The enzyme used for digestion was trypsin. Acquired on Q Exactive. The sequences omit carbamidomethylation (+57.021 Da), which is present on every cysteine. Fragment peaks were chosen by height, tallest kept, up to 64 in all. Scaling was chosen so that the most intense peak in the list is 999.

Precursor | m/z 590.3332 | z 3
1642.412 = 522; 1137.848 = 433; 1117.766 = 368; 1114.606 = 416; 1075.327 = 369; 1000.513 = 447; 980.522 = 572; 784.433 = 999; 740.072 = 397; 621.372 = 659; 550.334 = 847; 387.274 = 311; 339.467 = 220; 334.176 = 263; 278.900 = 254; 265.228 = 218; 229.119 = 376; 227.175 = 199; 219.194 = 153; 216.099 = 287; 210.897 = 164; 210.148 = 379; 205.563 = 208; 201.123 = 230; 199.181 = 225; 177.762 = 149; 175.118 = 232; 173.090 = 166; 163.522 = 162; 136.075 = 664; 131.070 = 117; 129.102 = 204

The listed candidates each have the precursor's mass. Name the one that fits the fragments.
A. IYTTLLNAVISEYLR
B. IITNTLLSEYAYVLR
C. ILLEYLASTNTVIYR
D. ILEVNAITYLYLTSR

The answer is IITNTLLSEYAYVLR, option B. Matched ions (b and y): 2 for A, 7 for B, 3 for C and 2 for D.

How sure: very strong, 99%
Labelled peaks:
m/z 136.08: immonium Y
m/z 175.12: y1
m/z 199.18: a2
m/z 201.12: internal LS
m/z 216.10: internal TN
m/z 227.18: b2
m/z 334.18: internal AYV
m/z 387.27: y3
m/z 550.33: y4
m/z 621.37: y5
m/z 784.43: y6
m/z 1000.51: y8